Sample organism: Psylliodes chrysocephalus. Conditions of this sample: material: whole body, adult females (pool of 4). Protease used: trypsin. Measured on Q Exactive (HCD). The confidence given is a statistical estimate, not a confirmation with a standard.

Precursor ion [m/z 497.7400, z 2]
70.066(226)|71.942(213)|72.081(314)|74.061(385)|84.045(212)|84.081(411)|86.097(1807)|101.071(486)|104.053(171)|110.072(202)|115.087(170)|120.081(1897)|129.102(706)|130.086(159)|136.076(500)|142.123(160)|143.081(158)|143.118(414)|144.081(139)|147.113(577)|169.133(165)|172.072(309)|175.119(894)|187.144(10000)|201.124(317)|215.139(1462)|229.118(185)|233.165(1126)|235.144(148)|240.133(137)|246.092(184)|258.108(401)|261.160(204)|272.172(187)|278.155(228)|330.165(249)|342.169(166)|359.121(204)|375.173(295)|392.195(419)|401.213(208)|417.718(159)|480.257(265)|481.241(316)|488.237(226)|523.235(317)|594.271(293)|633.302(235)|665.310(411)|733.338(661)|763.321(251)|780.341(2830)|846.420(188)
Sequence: TIDAAMNMK
P(correct): 0.99
Formula: C40H71N11O14S2; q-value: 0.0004; Source protein: Pyruvate carboxylase (PSYICH_LOCUS11609, A0A9P0CYZ9); Protein's organism: Psylliodes chrysocephalus; Order not shown by the fragments: T1-I2
Peak identities: [(187.144, "a2+"), (780.341, "y7+"), (86.097, "L/I immonium"), (215.139, "b2+"), (129.102, "y1-H2O+"), (147.113, "y1+"), (392.195, "y3+"), (665.310, "y6+"), (84.081, "K-NH3 immonium"), (258.108, "int DAA"), (74.061, "a1+"), (201.124, "int ID-CO"), (523.235, "y4+"), (375.173, "y3-NH3+"), (594.271, "y5+"), (330.165, "b3+"), (278.155, "y2+"), (229.118, "int ID"), (246.092, "int MN"), (104.053, "M immonium"), (115.087, "int AA-CO"), (130.086, "y1-NH3+"), (143.081, "int AA")]